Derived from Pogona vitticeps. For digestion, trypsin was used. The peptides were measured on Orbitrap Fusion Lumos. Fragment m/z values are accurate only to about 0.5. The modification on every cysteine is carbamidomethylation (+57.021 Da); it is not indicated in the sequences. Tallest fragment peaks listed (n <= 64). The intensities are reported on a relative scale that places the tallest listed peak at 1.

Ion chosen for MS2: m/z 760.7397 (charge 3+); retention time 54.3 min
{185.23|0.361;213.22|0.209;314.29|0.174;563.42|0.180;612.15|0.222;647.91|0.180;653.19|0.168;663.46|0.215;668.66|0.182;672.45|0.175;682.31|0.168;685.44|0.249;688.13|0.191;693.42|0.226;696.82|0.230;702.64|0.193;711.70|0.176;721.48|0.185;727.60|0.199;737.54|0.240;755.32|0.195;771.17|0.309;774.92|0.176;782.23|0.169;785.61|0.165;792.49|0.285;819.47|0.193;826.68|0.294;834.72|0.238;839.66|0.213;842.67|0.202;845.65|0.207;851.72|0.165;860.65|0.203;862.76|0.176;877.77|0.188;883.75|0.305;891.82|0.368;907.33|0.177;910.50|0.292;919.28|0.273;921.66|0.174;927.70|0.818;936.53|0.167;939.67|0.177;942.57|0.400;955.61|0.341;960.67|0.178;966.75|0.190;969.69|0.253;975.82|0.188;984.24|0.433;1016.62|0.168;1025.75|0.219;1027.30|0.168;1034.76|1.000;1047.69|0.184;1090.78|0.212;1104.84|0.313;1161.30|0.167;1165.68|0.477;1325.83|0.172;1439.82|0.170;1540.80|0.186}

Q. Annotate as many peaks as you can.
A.
  693.42 y6
  792.49 y7 +V
  1165.68 y10 +PLY
  1439.82 y12 +NC
  1540.80 y13 +T
  771.17 y13 2+
  891.82 y15 2+ +NQ
  927.70 y16 2+ +A
  984.24 y17 2+ +I
  1034.76 y18 2+ +T
  213.22 b2 +VI
  314.29 b3 +T
  1025.75 y18-H2O 2+
  785.61 b14-H2O 2+
  185.23 a2
  663.46 y11 2+ or b12 2+
  955.61 y8 or b9
  1325.83 y11 or b12

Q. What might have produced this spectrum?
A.
  VITIANQTNCPLYVTKVMSK 0.99

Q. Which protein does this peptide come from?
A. Dihydropyrimidinase-related protein 2 (DPYSL2, A0A6J0VGG7), residues 350 to 369.

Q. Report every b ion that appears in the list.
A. b2 and b3.